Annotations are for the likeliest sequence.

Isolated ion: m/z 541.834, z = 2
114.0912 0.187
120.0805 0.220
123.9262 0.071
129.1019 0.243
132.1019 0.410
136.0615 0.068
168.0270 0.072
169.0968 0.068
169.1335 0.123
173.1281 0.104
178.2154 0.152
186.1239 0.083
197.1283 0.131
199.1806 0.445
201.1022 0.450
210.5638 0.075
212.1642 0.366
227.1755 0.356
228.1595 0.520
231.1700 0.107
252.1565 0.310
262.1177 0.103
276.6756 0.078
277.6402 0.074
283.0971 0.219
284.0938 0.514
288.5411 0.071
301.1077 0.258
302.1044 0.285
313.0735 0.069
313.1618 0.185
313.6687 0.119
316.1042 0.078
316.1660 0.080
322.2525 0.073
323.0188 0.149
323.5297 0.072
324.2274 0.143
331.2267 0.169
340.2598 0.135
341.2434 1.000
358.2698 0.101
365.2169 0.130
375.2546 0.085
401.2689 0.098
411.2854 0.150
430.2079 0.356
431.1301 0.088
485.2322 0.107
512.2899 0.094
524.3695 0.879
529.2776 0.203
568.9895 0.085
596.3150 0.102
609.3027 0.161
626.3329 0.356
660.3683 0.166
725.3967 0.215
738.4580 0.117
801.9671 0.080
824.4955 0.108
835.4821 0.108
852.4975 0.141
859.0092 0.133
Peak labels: y1 at 132.1019, y2 at 231.1700, y6 at 660.3683, b2 at 227.1755, b3 at 324.2274, b7 at 738.4580, b8 at 852.4975, y1-H2O at 114.0912, a2 at 199.1806, immonium F at 120.0805
First choice: ILPVPAFNVI (99%)
Chemical formula: C54H87N11O12
Calculated mass: 1081.6536 Da
Intensity explained: 18%
Cleavages seen: 6 of 9
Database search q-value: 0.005
Measured neutral mass: 1081.653 Da
Stretches of unproven order: P5-F7

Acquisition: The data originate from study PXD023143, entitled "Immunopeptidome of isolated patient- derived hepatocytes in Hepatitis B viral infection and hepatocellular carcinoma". The biological source of the sample is Homo sapiens. Sample conditions: extract: HLA-I bound peptides (immunoprecipitation). There was no protease digestion in this experiment. Acquired on Orbitrap Fusion Lumos with HCD.